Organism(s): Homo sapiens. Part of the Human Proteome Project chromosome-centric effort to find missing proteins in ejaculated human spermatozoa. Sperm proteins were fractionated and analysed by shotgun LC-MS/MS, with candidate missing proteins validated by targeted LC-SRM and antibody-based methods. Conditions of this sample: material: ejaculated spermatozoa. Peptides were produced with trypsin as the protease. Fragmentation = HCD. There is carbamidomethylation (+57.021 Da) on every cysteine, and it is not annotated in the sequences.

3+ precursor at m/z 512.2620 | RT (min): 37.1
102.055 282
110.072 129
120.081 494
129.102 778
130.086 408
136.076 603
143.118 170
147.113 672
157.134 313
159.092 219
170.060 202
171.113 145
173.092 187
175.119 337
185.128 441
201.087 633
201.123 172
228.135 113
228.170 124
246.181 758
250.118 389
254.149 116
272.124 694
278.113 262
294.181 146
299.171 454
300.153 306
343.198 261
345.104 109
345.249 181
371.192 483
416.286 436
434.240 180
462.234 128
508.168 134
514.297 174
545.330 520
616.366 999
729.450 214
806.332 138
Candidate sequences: {"LANYNDDLAEAVVK": "99%"}
Error: -2.2 ppm | Bonds covered: 10 of 13 | Protein: Sperm-associated antigen 6 (SPAG6, O75602) | Position in protein: 68-81 | Organism: Homo sapiens | Residues whose order the peaks leave open: L1-A2, N5-D7
Ions assigned: 102.055 imm(E), 129.102 y1-H2O, 130.086 y1-NH3, 136.076 imm(Y), 143.118 internal AV-CO, 147.113 y1, 157.134 a2, 171.113 internal AV, 173.092 internal AE-CO, 185.128 b2, 201.087 internal AE, 228.170 y2-H2O, 246.181 y2, 250.118 internal NY-CO, 272.124 internal AEA, 278.113 internal NY, 299.171 b3, 300.153 internal DLA, 345.104 internal NDD, 345.249 y3, 371.192 internal AEAV, 416.286 y4, 434.240 a4, 462.234 b4, 508.168 internal YNDD, 545.330 y5, 616.366 y6, 729.450 y7, 806.332 b7